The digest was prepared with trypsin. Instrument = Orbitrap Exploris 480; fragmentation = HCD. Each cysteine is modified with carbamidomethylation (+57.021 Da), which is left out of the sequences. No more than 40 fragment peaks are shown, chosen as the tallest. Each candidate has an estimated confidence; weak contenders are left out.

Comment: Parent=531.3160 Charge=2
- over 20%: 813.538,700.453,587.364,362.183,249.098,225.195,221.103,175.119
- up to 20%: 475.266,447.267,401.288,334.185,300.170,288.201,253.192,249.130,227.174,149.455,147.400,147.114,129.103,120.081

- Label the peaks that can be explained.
    175.119 y1
  221.103 a2
  227.174 int. LL
  249.098 b2
  288.201 y2
  300.170 int. LW
  334.185 a3
  362.183 b3
  401.288 y3
  475.266 b4
  587.364 y4
  700.453 y5
  813.538 y6

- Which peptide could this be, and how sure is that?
  [Gln->pyro-Glu]-QHLLWLLR - almost certain, 99%

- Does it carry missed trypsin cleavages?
  None were missed.

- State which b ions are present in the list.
  b2, b3 and b4.

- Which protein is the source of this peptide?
  Chromosome partition protein Smc (smc, Q1LNG7), residues 229 to 236.

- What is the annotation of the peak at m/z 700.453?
  Ion: y5. m/z: 700.453. Corresponds to the last 5 residues (LWLLR), charge 1+.